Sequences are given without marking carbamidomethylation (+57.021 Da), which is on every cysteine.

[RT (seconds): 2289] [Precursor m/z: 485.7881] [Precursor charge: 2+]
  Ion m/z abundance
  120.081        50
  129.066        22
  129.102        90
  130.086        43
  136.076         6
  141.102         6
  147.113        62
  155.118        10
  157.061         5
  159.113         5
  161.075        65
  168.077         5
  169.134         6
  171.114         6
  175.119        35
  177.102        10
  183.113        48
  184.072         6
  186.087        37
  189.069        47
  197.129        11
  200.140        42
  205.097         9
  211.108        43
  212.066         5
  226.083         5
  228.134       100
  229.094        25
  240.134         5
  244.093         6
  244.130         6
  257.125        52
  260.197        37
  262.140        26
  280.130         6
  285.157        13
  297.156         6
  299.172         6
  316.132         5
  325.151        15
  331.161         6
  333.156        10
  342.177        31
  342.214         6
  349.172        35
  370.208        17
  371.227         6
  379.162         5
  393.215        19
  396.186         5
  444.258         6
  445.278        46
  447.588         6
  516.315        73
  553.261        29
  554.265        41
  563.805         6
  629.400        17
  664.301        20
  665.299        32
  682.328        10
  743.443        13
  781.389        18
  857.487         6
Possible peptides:
#1 LNNIAGQIK | 0.99
PTMs: none
Molecular formula: C42H75N13O13
Theoretical neutral mass: 969.5607 Da
Error: +0.9 ppm
Share of listed intensity explained: 48%
Bond coverage: 7 of 8
Source protein: TIGR03545 family protein (TDE_1580, Q73MC9)
Residues: 389-397
Order taken from the database: G6-Q7
Interpreted peaks:
ion	m/z
y1-H2O	129.102
y1-NH3	130.086
y1	147.113
a2	200.140
b2-NH3	211.108
b2	228.134
int(AGQ)	257.125
y2	260.197
int(NIA)	299.172
b3-NH3	325.151
b3	342.177
int(IAGQ)	370.208
y3-NH3	371.227
y4	445.278
y5	516.315
y6	629.400
y7	743.443
y8	857.487

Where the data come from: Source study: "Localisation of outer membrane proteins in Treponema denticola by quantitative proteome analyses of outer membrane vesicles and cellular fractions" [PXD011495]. The sample originates from Treponema denticola ATCC 35405. Sample details: strain: ATCC 35405. The enzyme used for digestion was trypsin. Instrument: Q Exactive, HCD.